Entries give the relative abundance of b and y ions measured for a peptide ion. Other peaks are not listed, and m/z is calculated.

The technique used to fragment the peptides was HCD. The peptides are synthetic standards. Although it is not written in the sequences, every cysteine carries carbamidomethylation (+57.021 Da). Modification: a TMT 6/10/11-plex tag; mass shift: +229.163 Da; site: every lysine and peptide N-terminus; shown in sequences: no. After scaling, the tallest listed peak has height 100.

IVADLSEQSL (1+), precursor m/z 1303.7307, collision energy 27
343.25	27	b1+
347.19	2	y3+
442.32	37	b2+
513.36	30	b3+
563.27	1	y5+
628.39	100	b4+
741.47	61	b5+
828.50	38	b6+
862.42	2	y8+
957.55	52	b7+
961.48	5	y9+
1085.60	63	b8+
1172.64	37	b9+

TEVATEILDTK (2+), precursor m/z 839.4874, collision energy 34
331.22	15	b1+
376.28	19	y1+
460.26	44	b2+
477.32	100	y2+
559.33	31	b3+
560.33	3	y8++
592.35	20	y3+
630.37	25	b4+
705.43	20	y4+
731.41	14	b5+
818.52	15	y5+
860.46	35	b6+
947.56	9	y6+
973.54	23	b7+
1048.61	15	y7+
1086.62	10	b8+
1119.65	18	y8+
1201.65	36	b9+
1218.71	9	y9+
1302.70	2	b10+
1347.76	5	y10+

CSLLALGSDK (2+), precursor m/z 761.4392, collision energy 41
376.28	90	y1+
390.20	57	b1+
477.23	87	b2+
491.30	11	y2+
578.33	13	y3+
590.32	100	b3+
635.36	43	y4+
703.40	90	b4+
748.44	28	y5+
774.44	67	b5+
819.48	29	y6+
887.52	15	b6+
932.56	14	y7+
944.54	6	b7+
1031.58	2	b8+
1045.65	5	y8+
1132.68	6	y9+
1146.60	7	b9+

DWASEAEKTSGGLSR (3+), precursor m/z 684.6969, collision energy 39
175.12	66	y1+
262.15	7	y2+
345.20	100	b1+
375.24	4	y3+
432.26	4	y4+
489.28	13	y5+
517.81	32	y8++
531.28	28	b2+
576.31	19	y6+
582.33	6	y9++
602.31	31	b3+
617.85	39	y10++
677.36	26	y7+
682.37	7	y11++
688.37	26	b8++
689.35	20	b4+
725.89	20	y12++
738.89	9	b9++
761.41	22	y13++
782.41	11	b10++
810.92	10	b11++
818.39	28	b5+
839.43	39	b12++
854.45	45	y14++
889.43	12	b6+
895.97	9	b13++
939.49	29	b14++
1018.47	11	b7+
1034.62	4	y8+
1234.70	4	y10+

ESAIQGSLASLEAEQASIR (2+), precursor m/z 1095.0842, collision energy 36
175.12	36	y1+
288.20	8	y2+
359.21	47	b1+
446.24	35	b2+
517.28	100	b3+
574.33	33	y5+
630.37	85	b4+
758.42	72	b5+
774.41	38	y7+
815.45	28	b6+
902.48	14	b7+
903.45	14	y8+
1015.56	15	b8+
1103.57	40	y10+
1174.61	39	y11+
1286.72	15	b11+
1287.69	13	y12+
1374.72	10	y13+
1415.76	12	b12+
1431.74	64	y14+
1559.80	64	y15+
1672.89	11	y16+
1743.90	12	b15+

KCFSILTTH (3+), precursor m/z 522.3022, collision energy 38
156.08	100	y1+
257.12	15	y2+
294.22	2	b1++
358.17	4	y3+
374.23	5	b2++
447.77	11	b3++
471.26	1	y4+
491.28	70	b4++
547.83	63	b5++
587.43	2	b1+
604.37	34	b6++
654.89	11	b7++
705.41	2	b8++
981.56	3	b4+
1094.64	2	b5+

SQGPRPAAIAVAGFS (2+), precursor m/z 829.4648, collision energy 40
253.12	13	y2+
317.20	8	b1+
381.18	1	y4+
445.26	8	b2+
462.27	3	b7++
497.79	21	b8++
502.28	7	b3+
554.33	44	b9++
589.85	100	b10++
599.34	1	b4+
639.38	41	b11++
674.90	24	b12++
703.41	22	b13++
755.44	4	b5+
923.53	2	b7+
994.56	5	b8+
1107.65	5	b9+
1178.68	12	b10+
1213.67	1	y13+
1277.75	2	b11+
1341.73	1	y14+
1348.79	1	b12+
1405.81	4	b13+

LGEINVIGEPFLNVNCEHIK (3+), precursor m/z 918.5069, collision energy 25
313.71	18	y3++
343.25	8	b1+
376.28	64	y1+
378.23	3	y4++
400.28	3	b2+
458.25	12	y5++
489.36	27	y2+
515.27	29	y6++
529.32	12	b3+
564.81	16	y7++
621.83	27	y8++
626.42	23	y3+
642.40	12	b4+
678.37	18	y9++
755.46	15	y4+
756.45	32	b5+
800.43	86	y11++
855.51	49	b6+
864.95	7	y12++
893.46	22	y13++
915.49	19	y5+
950.00	12	y14++
968.60	49	b7+
999.54	4	y15++
1025.62	15	b8+
1029.53	51	y6+
1056.56	5	y16++
1113.10	3	y17++
1128.60	13	y7+
1133.08	16	b18++
1154.66	100	b9+
1189.62	17	b19++
1206.13	2	y19++
1242.65	28	y8+
1355.73	5	y9+
1398.78	9	b11+
1502.80	3	y10+
1511.87	8	b12+
1599.85	13	y11+
1625.91	5	b13+
1724.98	4	b14+
1785.92	3	y13+
1839.02	1	b15+

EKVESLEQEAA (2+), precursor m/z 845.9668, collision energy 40
161.09	11	y2+
359.21	14	b1+
516.31	94	b5++
572.85	51	b6++
637.37	100	b7++
701.40	53	b8++
716.47	17	b2+
765.92	14	b9++
801.44	3	b10++
815.54	8	b3+
944.58	20	b4+
1031.61	21	b5+
1144.70	9	b6+
1273.74	15	b7+
1401.80	2	b8+

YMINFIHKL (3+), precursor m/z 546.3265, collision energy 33
313.71	55	y3++
370.26	7	y4++
393.23	6	b1+
443.79	5	y5++
489.36	56	y2+
500.81	2	y6++
524.27	20	b2+
557.35	2	y7++
574.81	14	b7++
622.87	3	y8++
626.42	100	y3+
637.36	19	b3+
739.50	13	y4+
751.40	70	b4+
886.57	3	y5+
898.47	53	b5+
1000.61	2	y6+
1011.55	23	b6+

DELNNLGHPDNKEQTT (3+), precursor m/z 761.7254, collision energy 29
221.11	2	y2+
345.20	9	b1+
474.24	11	b2+
561.79	59	b8++
581.30	43	y8++
587.32	11	b3+
649.83	20	y9++
667.83	15	b10++
678.34	15	y10++
701.37	17	b4+
724.85	4	b11++
815.41	41	b5+
835.47	4	y5+
905.47	4	y14++
928.49	30	b6+
949.52	15	y6+
985.52	98	b7+
1064.54	20	y7+
1122.57	17	b8+
1161.59	100	y8+
1355.68	7	y10+

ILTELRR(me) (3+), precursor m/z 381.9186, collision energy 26
189.13	18	y1+
229.66	100	y3++
343.25	18	b1+
344.71	1	y5++
401.25	6	y6++
456.34	13	b2+
478.31	6	b6++
557.39	8	b3+
686.43	28	b4+

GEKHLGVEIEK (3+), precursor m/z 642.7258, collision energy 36
287.19	4	b1+
376.28	79	y1+
387.25	12	b3++
416.23	19	b2+
455.78	100	b4++
505.32	46	y2+
512.32	56	b5++
540.83	52	b6++
590.37	40	b7++
618.40	40	y3+
654.89	69	b8++
711.43	12	b9++
747.45	48	y4+
755.97	10	y9++
773.49	6	b3+
775.95	19	b10++
846.51	12	y5+
903.53	73	y6+
910.55	12	b4+
1016.62	25	y7+
1153.68	15	y8+